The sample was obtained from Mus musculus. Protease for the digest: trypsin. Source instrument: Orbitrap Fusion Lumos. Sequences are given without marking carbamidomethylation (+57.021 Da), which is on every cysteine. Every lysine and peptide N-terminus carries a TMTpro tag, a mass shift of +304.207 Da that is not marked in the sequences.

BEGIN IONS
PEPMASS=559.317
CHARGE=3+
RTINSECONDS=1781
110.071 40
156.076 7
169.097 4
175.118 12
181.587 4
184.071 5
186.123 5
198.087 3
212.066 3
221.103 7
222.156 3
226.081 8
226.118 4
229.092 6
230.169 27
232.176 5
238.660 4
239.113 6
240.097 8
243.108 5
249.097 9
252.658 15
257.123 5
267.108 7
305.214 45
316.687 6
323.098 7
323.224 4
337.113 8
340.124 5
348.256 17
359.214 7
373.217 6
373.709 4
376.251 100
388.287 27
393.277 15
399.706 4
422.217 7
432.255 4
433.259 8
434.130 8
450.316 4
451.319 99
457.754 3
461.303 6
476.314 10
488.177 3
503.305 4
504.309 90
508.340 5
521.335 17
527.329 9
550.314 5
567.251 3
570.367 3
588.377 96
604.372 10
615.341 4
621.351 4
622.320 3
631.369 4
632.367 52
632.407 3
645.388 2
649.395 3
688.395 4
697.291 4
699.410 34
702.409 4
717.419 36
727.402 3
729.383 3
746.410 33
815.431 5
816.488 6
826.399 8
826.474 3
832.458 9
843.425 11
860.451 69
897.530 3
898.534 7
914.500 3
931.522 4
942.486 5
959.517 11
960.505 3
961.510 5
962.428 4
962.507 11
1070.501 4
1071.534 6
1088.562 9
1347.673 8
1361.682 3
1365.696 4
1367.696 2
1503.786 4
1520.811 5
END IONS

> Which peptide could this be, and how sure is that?
AQQNNVEHK
Est. probability: 0.99

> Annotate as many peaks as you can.
110.071 -> imm. H | 229.092 -> internal NN | 239.113 -> internal EH-CO | 243.108 -> internal QN | 249.097 -> internal EH-H2O | 257.123 -> internal QQ | 267.108 -> internal EH | 305.214 -> cleaved tag | 348.256 -> a1 | 359.214 -> y3^2+ | 376.251 -> b1 | 451.319 -> y1 | 476.314 -> a2 | 504.309 -> b2 | 570.367 -> y2-H2O | 588.377 -> y2 | 604.372 -> a3 | 615.341 -> b3-NH3 | 632.367 -> b3 | 699.410 -> y3-H2O | 717.419 -> y3 | 729.383 -> b4-NH3 | 746.410 -> b4 | 816.488 -> y4 | 832.458 -> a5 | 843.425 -> b5-NH3 | 860.451 -> b5 | 931.522 -> a6 | 942.486 -> b6-NH3 | 959.517 -> b6 | 1071.534 -> b7-NH3 | 1088.562 -> b7

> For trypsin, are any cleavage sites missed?
No missed cleavages.